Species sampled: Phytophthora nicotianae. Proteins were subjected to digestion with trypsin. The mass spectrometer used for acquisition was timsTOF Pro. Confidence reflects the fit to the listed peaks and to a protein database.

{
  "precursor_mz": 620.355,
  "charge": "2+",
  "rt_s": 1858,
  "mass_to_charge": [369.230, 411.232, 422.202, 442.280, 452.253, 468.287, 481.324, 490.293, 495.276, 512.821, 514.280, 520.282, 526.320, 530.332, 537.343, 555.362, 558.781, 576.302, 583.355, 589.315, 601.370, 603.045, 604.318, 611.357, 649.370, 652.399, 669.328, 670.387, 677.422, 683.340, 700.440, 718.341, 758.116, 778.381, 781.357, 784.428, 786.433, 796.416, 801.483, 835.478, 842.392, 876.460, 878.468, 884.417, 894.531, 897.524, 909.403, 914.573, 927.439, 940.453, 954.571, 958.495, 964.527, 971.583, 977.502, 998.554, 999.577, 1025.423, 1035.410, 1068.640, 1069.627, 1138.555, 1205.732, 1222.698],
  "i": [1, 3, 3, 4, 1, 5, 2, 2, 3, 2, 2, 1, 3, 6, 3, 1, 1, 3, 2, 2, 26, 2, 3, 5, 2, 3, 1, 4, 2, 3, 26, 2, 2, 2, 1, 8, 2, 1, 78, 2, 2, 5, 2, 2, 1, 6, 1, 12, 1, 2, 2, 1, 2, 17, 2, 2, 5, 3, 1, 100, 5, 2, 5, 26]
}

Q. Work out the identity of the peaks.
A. 530.33 -> y(4) | 601.37 -> y(5) | 700.44 -> y(6) | 801.48 -> y(7) | 914.57 -> y(8) | 971.58 -> y(9) | 1068.64 -> y(10) | 583.36 -> y(5)-H2O | 954.57 -> y(9)-NH3 | 526.32 -> y(10)-NH3^2 | 422.20 -> b(5)-NH3 | 611.36 -> p-H2O^2 | 468.29 -> int PGITV

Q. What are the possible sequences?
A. GNPGITVALLER [near certain]